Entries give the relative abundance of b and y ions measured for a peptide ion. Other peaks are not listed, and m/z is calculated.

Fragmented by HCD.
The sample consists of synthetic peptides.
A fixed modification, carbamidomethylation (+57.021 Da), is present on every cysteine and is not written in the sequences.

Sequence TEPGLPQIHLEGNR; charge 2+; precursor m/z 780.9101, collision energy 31
175.12	60	y1
231.10	100	b2
346.18	100	y3
385.17	60	b4
419.73	20	y7^2
475.23	110	y4
498.26	90	b5
532.29	679	y9^2
588.31	70	y5
588.83	70	y10^2
665.86	969	y12^2
725.37	220	y6
838.45	100	y7
966.51	60	y8
1063.56	999	y9
1176.65	30	y10
1233.67	60	y11
1330.72	200	y12

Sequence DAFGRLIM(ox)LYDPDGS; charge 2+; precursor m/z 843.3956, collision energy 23
278.10	10	y3
375.15	999	y4
460.74	30	b8^2
490.18	549	y5
517.28	40	b9^2
547.26	20	b5
598.81	20	b10^2
653.24	80	y6
656.32	60	b11^2
660.35	30	b6
704.85	20	b12^2
750.36	30	y13^2
766.33	70	y7
773.43	160	b7
790.87	40	b14^2
913.36	70	y8
920.47	130	b8
1033.55	130	b9
1196.61	420	b10
1311.64	539	b11
1352.65	10	y12

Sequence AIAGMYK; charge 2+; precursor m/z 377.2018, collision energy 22
147.11	60	y1
185.13	200	b2
310.18	70	y2
341.68	40	y6^2
498.24	110	y4
569.28	999	y5
682.36	40	y6

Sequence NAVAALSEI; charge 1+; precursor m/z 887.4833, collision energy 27
186.09	150	b2
261.14	40	y2
285.16	519	b3
348.18	120	y3
356.19	460	b4
427.23	999	b5
461.26	70	y4
532.30	80	y5
540.31	490	b6
603.33	80	y6
627.35	190	b7
702.40	30	y7
756.39	80	b8

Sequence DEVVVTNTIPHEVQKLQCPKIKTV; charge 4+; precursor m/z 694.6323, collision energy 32
219.13	70	y2
245.08	999	b2
344.15	470	b3
347.23	70	y3
443.21	130	b4
460.31	20	y4
542.28	10	b5
569.99	20	y14^3
602.34	70	y15^3
685.46	40	y6
711.73	20	y18^3
745.42	110	y19^3
778.44	70	y20^3
785.95	20	y13^2
811.46	30	y21^3
844.48	40	y22^3
845.49	40	y7
854.48	30	y14^2
903.01	390	y15^2
959.55	30	y16^2
973.55	20	y8
1010.07	30	y17^2
1067.10	30	y18^2
1086.63	10	y9
1117.62	60	y19^2
1167.15	10	y20^2

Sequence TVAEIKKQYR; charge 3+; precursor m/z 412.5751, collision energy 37
175.12	440	y1
201.12	160	b2
272.16	30	b3
338.18	110	y2
361.72	200	y5^2
418.26	190	y6^2
466.24	360	y3
482.78	30	y7^2
518.30	230	y8^2
594.34	999	y4
722.43	769	y5
835.51	310	y6
964.56	60	y7

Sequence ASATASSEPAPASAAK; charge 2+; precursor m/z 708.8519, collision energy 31
147.11	60	y1
159.08	110	b2
218.15	40	y2
230.11	60	b3
289.19	40	y3
331.16	150	b4
376.22	80	y4
402.20	60	b5
544.31	410	y6
615.35	50	y7
705.30	30	b8
712.40	999	y8
841.44	160	y9
928.47	300	y10
1015.51	470	y11
1086.54	270	y12
1187.59	50	y13

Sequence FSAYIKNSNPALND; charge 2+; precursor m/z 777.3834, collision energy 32
134.04	40	y1
235.11	400	b2
248.09	999	y2
306.14	260	b3
361.17	330	y3
432.21	20	y4
456.23	20	b8^2
469.21	340	b4
513.26	330	b9^2
529.26	679	y5
561.78	230	b10^2
582.29	200	b5
597.30	130	b11^2
643.30	30	y6
653.84	10	b12^2
710.39	50	b6
824.43	100	b7
844.38	20	y8
911.46	100	b8
972.47	180	y9
1025.51	859	b9
1085.56	110	y10
1122.56	20	b10
1193.59	200	b11
1248.62	40	y11
1306.68	80	b12
1319.66	20	y12

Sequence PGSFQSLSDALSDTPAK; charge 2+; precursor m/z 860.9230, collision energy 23
147.11	110	y1
242.11	140	b3
315.20	699	y3
389.18	210	b4
416.25	699	y4
517.24	420	b5
531.28	130	y5
604.27	160	b6
618.31	390	y6
717.36	400	b7
731.39	260	y7
740.37	70	y14^2
783.89	160	y15^2
802.43	400	y8
804.39	140	b8
917.46	290	y9
919.42	390	b9
990.45	120	b10
1004.49	979	y10
1103.54	300	b11
1117.57	300	y11
1190.57	100	b12
1204.61	999	y12
1305.60	759	b13
1332.66	270	y13
1406.64	350	b14
1479.73	140	y14
1574.73	80	b16
1623.79	90	y16

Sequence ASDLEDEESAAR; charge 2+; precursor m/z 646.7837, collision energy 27
159.08	90	b2
175.12	50	y1
246.16	70	y2
274.10	569	b3
317.19	70	y3
387.19	180	b4
404.23	200	y4
453.69	20	y8^2
510.24	80	y9^2
516.23	140	b5
533.27	240	y5
567.75	40	y10^2
611.27	50	y11^2
631.26	40	b6
662.31	260	y6
760.30	30	b7
777.34	949	y7
906.38	999	y8
1019.46	230	y9
1134.49	200	y10
1221.52	20	y11

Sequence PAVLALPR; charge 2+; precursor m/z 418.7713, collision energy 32
169.10	999	b2
175.12	240	y1
268.17	310	b3
272.17	160	y2
385.26	110	y3
452.29	30	b5
456.29	569	y4
569.38	849	y5
668.45	759	y6
739.48	799	y7

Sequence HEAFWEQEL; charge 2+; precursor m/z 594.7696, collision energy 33
132.10	519	y1
261.14	70	y2
267.11	539	b2
336.15	160	b5^2
338.15	430	b3
389.20	50	y3
400.67	90	b6^2
485.21	909	b4
529.22	30	b8^2
671.29	999	b5
800.34	879	b6
928.39	400	b7
1057.44	140	b8

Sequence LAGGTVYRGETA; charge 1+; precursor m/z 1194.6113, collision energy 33
400.22	150	b5
499.29	220	b6
533.27	180	y5
662.35	100	b7
696.33	240	y6
795.40	190	y7
818.45	999	b8
875.47	90	b9
1004.52	929	b10
1010.49	150	y10
1081.53	100	y11
1105.56	300	b11